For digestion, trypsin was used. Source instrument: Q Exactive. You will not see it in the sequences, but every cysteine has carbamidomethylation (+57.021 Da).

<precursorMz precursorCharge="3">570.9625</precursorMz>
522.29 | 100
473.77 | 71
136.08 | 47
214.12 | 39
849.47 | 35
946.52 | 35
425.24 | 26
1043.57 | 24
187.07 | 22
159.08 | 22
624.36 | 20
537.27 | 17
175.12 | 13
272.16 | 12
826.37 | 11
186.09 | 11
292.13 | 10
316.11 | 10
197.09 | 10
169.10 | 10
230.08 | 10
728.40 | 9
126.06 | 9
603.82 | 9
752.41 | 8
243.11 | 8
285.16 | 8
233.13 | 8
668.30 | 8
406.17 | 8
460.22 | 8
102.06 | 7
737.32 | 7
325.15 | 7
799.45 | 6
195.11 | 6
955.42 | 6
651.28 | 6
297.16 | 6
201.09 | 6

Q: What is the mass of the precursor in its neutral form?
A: In daltons, 1709.866, from (m/z − 1.00728) × 3.

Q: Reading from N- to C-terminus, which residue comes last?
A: Arginine, written R.

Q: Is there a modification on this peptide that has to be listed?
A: Modifications to report: none.

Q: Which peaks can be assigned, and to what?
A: 136.08 (imm Y), 175.12 (y1), 186.09 (int NA), 195.11 (int PP), 197.09 (b2-NH3), 214.12 (b2), 243.11 (int NAG), 285.16 (b3), 292.13 (int AGY), 325.15 (b4-NH3), 406.17 (int NAGY), 425.24 (y8++), 473.77 (y9++), 522.29 (y10++), 603.82 (y11++), 624.36 (y6), 651.28 (b6-NH3), 668.30 (b6), 752.41 (y7), 849.47 (y8), 946.52 (y9), 1043.57 (y10)

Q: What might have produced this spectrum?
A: VNAGYYPPPQGAALHR
Probability: 99%

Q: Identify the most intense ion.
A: Identity of m/z 522.29: y10++ - the last 10 residues (PPPQGAALHR), charge 2+.

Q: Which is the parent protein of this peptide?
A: Lipoprotein (C7S16_3675, A0AAW9CTU5, Burkholderia thailandensis), residues 43 to 58.

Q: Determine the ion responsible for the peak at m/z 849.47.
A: At m/z 849.47: y8, corresponding to the last 8 residues (PQGAALHR), charge 1+.

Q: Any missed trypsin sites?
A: Zero.